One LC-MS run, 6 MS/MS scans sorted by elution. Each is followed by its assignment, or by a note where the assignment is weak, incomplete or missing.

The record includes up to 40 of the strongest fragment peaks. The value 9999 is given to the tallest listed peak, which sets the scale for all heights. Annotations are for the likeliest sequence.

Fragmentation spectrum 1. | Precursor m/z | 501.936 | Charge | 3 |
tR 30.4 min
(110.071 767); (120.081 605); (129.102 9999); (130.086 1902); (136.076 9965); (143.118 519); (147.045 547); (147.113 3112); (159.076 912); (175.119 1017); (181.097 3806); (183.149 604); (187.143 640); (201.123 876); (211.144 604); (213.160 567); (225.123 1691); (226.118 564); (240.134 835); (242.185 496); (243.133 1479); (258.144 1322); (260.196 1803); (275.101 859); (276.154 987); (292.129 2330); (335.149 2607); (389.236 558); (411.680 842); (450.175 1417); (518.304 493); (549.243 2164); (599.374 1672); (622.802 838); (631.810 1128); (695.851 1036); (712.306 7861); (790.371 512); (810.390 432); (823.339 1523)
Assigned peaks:
y1 +K 147.113
y2 +E 276.154
y3 +L 389.236
y5 +PL 599.374
y10^2 631.810
y11^2 +K 695.851
b2 +LK 242.185
y1-H2O 129.102
y1-NH3 130.086
y2-H2O 258.144
y10-H2O^2 622.802
Peptide matches:
#1 LKECC(pam)EKPLLEK (70%)

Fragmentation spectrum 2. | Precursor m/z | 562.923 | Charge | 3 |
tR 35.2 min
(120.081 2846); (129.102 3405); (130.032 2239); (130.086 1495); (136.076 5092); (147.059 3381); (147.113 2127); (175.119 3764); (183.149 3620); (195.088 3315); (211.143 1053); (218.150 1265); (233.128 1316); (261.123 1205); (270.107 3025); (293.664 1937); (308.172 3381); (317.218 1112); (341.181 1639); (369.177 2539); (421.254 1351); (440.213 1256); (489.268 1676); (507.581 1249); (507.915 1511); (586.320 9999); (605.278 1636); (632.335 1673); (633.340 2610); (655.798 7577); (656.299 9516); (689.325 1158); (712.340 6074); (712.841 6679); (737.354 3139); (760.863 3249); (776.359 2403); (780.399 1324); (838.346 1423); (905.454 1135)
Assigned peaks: -
Peptide matches: unassigned

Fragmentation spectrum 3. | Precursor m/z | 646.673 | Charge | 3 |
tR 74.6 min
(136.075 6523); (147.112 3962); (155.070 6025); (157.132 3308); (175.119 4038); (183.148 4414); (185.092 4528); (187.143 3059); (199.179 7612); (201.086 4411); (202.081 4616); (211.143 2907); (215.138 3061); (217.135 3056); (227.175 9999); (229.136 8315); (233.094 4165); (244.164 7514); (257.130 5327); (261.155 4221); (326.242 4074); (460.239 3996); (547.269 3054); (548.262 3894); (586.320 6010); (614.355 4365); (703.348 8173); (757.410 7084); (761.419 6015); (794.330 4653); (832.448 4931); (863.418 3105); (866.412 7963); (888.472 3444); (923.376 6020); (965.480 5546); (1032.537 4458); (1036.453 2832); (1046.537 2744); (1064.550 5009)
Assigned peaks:
y1 +K 147.112
y2 +N 261.155
y5 +PEV 586.320
b2 +SN 202.081
Peptide matches:
#1 SNTPILVD(-h2o)GKDVMPEVNK (15%)
#2 SNTPILVDGKD(-h2o)VMPEVNK (15%)
#3 SNT(-h2o)PILVDGKDVMPEVNK (5%)
Localization is not certain.

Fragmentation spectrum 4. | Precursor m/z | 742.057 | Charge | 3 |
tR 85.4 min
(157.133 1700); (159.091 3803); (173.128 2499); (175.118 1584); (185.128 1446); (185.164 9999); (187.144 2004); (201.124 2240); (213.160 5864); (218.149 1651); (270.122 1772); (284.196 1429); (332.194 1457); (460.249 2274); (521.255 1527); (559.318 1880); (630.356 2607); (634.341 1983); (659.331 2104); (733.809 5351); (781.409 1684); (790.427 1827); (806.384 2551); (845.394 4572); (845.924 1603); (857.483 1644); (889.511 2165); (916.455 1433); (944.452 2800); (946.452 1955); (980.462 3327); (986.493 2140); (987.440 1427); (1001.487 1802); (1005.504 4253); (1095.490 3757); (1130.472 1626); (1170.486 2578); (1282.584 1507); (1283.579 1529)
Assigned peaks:
y2 +AK 218.149
y3 +N 332.194
y4 +Q 460.249
y5 +V 559.318
y6 +A 630.356
y8 +NL 857.483
y16^2 845.924
y19^2 +ATF 1005.504
b2 +VI 213.160
b3 +A 284.196
y2-NH3 201.124
a2 185.164
Peptide matches:
#1 VIATFTCSGEKEVNLAVQNAK at M+2 (90%)
Protein: 4-trimethylaminobutyraldehyde dehydrogenase (ALDH9A1, P49189)

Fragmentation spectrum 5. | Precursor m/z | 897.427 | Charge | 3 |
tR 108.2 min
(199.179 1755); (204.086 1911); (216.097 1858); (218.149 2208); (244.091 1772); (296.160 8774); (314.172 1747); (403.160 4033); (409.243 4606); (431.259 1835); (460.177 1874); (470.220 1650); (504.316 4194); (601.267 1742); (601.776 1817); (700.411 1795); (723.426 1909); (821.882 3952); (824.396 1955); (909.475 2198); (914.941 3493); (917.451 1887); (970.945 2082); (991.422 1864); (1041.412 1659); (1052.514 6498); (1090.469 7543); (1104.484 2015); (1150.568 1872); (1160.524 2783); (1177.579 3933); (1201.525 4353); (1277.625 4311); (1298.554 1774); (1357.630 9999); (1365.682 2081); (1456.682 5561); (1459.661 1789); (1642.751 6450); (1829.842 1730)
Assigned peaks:
y2 +AK 218.149
y4 +NV 431.259
y8 917.451
y12 1357.630
y13 +V 1456.682
y14 +W 1642.751
y14^2 821.882
y16^2 +SV 914.941
y18^2 +FQ 1052.514
SGA internal 216.097
Peptide matches:
#1 AALDSGAFQSVWVSTDHDEIENVAK at M+1 (75%)
#2 AALDSGAFQ(deam)SVWVSTDHDEIENVAK (10%)
The extra dalton could be deamidation or an isotope peak.
Protein: N-acylneuraminate cytidylyltransferase (CMAS, Q8NFW8)

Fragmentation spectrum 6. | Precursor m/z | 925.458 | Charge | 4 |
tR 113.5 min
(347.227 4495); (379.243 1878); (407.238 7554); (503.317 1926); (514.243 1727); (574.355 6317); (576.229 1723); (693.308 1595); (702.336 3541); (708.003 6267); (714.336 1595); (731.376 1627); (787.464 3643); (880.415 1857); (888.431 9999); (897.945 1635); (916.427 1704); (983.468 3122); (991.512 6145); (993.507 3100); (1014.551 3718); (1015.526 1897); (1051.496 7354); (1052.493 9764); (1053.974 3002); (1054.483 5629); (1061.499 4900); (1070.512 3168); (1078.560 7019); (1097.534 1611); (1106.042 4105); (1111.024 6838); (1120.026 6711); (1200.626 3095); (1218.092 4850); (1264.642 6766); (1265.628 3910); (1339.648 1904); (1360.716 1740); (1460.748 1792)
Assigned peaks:
y3 +SLK 347.227
y5 +GV 503.317
y6 +A 574.355
y8 +NV 787.464
y10 +GM(ox) 991.512
y11 +S 1078.560
y12 +W 1264.642
y14 +PV 1460.748
b4 407.238
b18^2 983.468
b20^2 +SS 1070.512
b21^2 +V 1120.026
b23^2 +PV 1218.092
y11-CH4SO 1014.551
y12-CH4SO 1200.626
b12-H2O 1339.648
b16-H2O^2 888.431
b20-H2O^2 1061.499
b21-H2O^2 1111.024
a4 379.243
Peptide matches:
#1 LGVHPLSC(pam)HGWVLGEHGDSSVPVWSGM(ox)NVAGVSLK (35%)

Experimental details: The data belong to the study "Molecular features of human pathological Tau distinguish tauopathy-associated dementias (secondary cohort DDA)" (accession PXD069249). The sample was sourced from Homo sapiens. The sample: material: brain tissue, Brodmann area 39; extract: sarkosyl-insoluble fraction; clinical group: progressive supranuclear palsy. Digestion was done with trypsin. Measured on Q Exactive HF (HCD).